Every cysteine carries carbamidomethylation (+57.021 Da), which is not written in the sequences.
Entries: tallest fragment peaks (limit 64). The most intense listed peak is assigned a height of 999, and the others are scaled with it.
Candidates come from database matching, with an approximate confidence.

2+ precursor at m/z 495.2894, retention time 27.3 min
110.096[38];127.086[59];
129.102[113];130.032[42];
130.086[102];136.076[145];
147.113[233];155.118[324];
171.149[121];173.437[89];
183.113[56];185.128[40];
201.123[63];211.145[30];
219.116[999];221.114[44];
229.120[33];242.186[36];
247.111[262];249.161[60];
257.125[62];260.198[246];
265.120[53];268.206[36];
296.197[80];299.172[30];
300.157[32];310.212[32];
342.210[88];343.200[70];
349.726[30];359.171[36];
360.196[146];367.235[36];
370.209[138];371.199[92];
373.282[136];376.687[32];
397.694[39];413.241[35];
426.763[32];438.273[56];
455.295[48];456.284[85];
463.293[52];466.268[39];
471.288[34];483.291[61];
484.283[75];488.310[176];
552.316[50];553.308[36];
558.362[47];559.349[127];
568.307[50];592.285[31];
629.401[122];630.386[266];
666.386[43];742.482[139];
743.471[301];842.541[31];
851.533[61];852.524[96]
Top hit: M[Oxidation]VIAAN[Deamidated]IIK
Chance of being right: 0.99
Other candidates: none
Modifications: oxidation on M1 and deamidation on N6 | Calculated monoisotopic mass: 988.5627 Da | Precursor error: +1.6 ppm | Backbone bonds with an ion: 8 of 8 | Protein: Acyl-CoA dehydrogenase, C-terminal domain protein (bcd2, D5RDU9) | Position in protein: 373-381 | Taxon: Fusobacterium nucleatum | Neutral mass: 988.564 Da
Assigned peaks: 147.113 -> y1 | 260.198 -> y2 | 373.282 -> y3 | 488.310 -> y4 | 559.349 -> y5 | 630.386 -> y6 | 743.471 -> y7 | 842.541 -> y8 | 247.111 -> b2 | 360.196 -> b3 | 129.102 -> y1-H2O | 130.086 -> y1-NH3 | 242.186 -> y2-H2O | 471.288 -> y4-NH3 | 183.113 -> b2-CH4SO | 296.197 -> b3-CH4SO | 367.235 -> b4-CH4SO | 438.273 -> b5-CH4SO | 666.386 -> b7-CH4SO | 219.116 -> a2 | 463.293 -> prec-CH4SO^2+ | 185.128 -> internal IA | 201.123 -> internal N[Deamidated]I-CO | 229.120 -> internal N[Deamidated]I | 300.157 -> internal AN[Deamidated]I | 413.241 -> internal AN[Deamidated]II

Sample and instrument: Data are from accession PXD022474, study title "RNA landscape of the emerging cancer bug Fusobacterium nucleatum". Organism of origin: Fusobacterium nucleatum subsp. nucleatum ATCC 23726. Recorded for this sample: strain: ATCC 23726. Proteins were proteolysed with trypsin. The fragmentation method was HCD, and the measurements were made on Orbitrap Fusion.